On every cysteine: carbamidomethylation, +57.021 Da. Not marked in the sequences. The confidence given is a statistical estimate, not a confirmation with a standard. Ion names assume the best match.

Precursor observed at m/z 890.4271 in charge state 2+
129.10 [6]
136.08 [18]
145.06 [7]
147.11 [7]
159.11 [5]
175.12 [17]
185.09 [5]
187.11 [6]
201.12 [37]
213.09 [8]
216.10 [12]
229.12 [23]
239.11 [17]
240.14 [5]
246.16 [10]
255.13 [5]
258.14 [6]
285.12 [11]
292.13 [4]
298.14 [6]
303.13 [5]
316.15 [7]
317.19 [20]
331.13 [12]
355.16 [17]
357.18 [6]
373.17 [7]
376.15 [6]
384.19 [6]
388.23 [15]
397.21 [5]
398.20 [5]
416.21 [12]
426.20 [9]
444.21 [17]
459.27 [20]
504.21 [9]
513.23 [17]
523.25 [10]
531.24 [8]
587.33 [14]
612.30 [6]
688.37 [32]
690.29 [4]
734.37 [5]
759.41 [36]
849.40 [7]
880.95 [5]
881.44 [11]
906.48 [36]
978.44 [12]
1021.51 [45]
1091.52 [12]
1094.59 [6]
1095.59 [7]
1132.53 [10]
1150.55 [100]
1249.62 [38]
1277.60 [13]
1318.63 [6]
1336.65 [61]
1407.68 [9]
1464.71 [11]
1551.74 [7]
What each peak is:
- y1 +R, 175.12
- y2 +A, 246.16
- y3 +A, 317.19
- y4 +A, 388.23
- y5 +A, 459.27
- y6 +Q, 587.33
- y7 +T, 688.37
- y8 +A, 759.41
- y9 +F, 906.48
- y10 +D, 1021.51
- y11 +E, 1150.55
- y12 +V, 1249.62
- y13 +S, 1336.65
- y14 +A, 1407.68
- y15 +G, 1464.71
- y16 +S, 1551.74
- b2 +DL, 229.12
- b3 +S, 316.15
- b4 +G, 373.17
- b5 +A, 444.21
- b6 +S, 531.24
- y11-H2O, 1132.53
- y13-H2O, 1318.63
- b3-H2O, 298.14
- b4-H2O, 355.16
- b5-H2O, 426.20
- b6-H2O, 513.23
- b7-H2O, 612.30
- a2, 201.12
- a5, 416.21
- int(SG), 145.06
- int(SV-CO), 159.11
- int(SV), 187.11
- int(SGA), 216.10
- int(LSG-H2O), 240.14
- int(LSG), 258.14
- int(SGAS), 303.13
Peptide matches: {"DLSGASVEDFATQAAAAR": "99%"}
Modified residues: none; Molecular formula: C74H118N22O29; Precursor mass error: -2.2 ppm; Cleavages seen: 16 of 17; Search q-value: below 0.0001; Residues the ladder does not order: D1-L2
Probably co-isolated: DPYQWLEDSSDAQVK (2+, m/z 890.91): y1 147.11, b2 213.09, b3 376.15, b4 504.21, b5 690.29, y7 734.37, y8 849.40, y9 978.44, y10 1091.52, y11 1277.60

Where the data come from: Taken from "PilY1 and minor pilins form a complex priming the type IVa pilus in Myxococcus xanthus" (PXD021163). The sample analysed here came from Myxococcus xanthus DK 1622. Recorded for this sample: strain: DK1622 derivative. The proteins underwent trypsin digestion. Analysis was carried out on Q Exactive.